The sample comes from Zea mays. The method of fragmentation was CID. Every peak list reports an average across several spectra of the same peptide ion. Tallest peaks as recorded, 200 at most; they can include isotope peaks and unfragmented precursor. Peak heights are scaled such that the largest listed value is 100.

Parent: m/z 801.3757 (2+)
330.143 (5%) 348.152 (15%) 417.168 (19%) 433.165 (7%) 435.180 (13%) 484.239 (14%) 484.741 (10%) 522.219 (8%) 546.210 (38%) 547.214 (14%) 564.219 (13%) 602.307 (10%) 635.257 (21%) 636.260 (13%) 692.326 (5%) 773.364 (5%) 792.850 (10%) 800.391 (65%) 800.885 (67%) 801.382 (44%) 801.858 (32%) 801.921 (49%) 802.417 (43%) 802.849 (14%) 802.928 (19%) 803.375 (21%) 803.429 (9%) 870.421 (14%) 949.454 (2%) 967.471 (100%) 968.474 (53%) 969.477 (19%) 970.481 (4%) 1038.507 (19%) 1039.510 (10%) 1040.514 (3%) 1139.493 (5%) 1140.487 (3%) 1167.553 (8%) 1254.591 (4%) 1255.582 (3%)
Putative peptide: [Acetyl]-ASFSEAPPGNPTAGEK
Certainty: 90%
Also possible: none close
Elemental formula: C69H104N18O26
Calculated mass: 1600.7369 Da
Intensity explained: 53%
Bond coverage: 7 of 15
Fragment ions: 602.307 [y6], 773.364 [y8], 870.421 [y9], 967.471 [y10], 484.239 [y10 2+], 1038.507 [y11], 1167.553 [y12], 1254.591 [y13], 348.152 [b3], 435.180 [b4], 564.219 [b5], 635.257 [b6], 949.454 [y10-H2O], 692.326 [y14-H2O 2+], 330.143 [b3-H2O], 417.168 [b4-H2O], 546.210 [b5-H2O], 792.850 [prec-NH3 2+], 484.741 [y10 2+ isotope], 547.214 [b5-H2O isotope], 636.260 [b6 isotope], 968.474 [y10 isotope], 969.477 [y10 2nd isotope], 970.481 [y10 3rd isotope], 1039.510 [y11 isotope], 1040.514 [y11 2nd isotope], 1255.582 [y13 isotope]